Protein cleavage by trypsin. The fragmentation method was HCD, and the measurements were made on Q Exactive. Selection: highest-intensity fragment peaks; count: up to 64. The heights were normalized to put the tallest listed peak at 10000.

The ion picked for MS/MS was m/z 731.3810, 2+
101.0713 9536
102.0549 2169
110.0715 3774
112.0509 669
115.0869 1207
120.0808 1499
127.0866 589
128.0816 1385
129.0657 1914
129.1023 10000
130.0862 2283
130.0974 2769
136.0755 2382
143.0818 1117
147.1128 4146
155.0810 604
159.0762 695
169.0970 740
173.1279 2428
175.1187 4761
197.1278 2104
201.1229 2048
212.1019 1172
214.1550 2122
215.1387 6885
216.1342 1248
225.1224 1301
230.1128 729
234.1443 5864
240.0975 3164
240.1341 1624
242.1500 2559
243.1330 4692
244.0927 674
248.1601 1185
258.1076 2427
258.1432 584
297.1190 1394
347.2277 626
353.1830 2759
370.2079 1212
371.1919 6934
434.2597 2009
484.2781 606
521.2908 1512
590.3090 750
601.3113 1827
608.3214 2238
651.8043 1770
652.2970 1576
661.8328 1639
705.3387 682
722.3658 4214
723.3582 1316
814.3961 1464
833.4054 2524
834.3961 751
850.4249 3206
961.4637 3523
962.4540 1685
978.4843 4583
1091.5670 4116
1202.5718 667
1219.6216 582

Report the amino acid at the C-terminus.
Lysine (K).

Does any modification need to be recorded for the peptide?
No reportable modification.

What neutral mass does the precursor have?
M = (m/z − 1.00728) × 2 = 1460.747 Da.

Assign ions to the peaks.
101.0713 imm Q, 102.0549 imm E, 129.1023 y1-H2O, 130.0862 y1-NH3, 147.1128 y1, 173.1279 int. SI-CO, 201.1229 int. SI, 214.1550 int. QL-CO, 215.1387 a2, 216.1342 y2-H2O, 225.1224 b2-H2O, 230.1128 int. EQ-CO, 234.1443 y2, 240.0975 int. EQ-H2O, 242.1500 int. QL, 243.1330 b2, 258.1076 int. EQ, 347.2277 y3, 353.1830 b3-H2O, 370.2079 int. QLQ, 371.1919 b3, 434.2597 y4, 484.2781 b4, 521.2908 y5, 590.3090 y6-H2O, 601.3113 y11-H2O^2+, 608.3214 y6, 705.3387 y7-NH3, 722.3658 y7, 723.3582 b6-NH3, 833.4054 y8-NH3, 850.4249 y8, 961.4637 y9-NH3, 978.4843 y9, 1091.5670 y10, 1219.6216 y11

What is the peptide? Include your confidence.
LEQLQQNSSSISK, 99%

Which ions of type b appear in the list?
b2, b3 and b4.

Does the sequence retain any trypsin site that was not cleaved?
The peptide contains none.

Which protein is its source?
Protein disks lost (dlt, Q8T626), residues 829 to 841.

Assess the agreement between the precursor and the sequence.
+0.2 ppm, based on a calculated m/z of 731.3808.